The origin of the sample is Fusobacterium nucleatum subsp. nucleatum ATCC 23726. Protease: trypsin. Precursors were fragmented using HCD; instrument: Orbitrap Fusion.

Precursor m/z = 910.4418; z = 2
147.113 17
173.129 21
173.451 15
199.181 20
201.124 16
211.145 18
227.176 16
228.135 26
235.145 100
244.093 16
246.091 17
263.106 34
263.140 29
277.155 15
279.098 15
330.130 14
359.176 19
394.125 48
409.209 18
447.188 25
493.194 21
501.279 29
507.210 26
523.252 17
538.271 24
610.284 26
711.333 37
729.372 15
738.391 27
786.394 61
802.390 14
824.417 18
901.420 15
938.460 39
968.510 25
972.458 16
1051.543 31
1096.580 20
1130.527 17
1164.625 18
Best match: YVDDYLINLTSNFDK (confidence 0.99)
Mods: none
Mass error: +0.8 ppm
Explained intensity: 46%
Backbone bonds with an ion: 11 of 14
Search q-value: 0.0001
Protein match: Universal bacterial protein YeaZ (yeaZ, D5REG8)
Residues: 130-144
Matched peaks: 147.113 is y1, 235.145 is a2, 263.140 is b2, 330.130 is internal VDD, 394.125 is internal DDY, 409.209 is y3, 493.194 is b4, 507.210 is internal DDYL, 523.252 is y4, 610.284 is y5, 711.333 is y6, 824.417 is y7, 938.460 is y8, 1051.543 is y9, 1164.625 is y10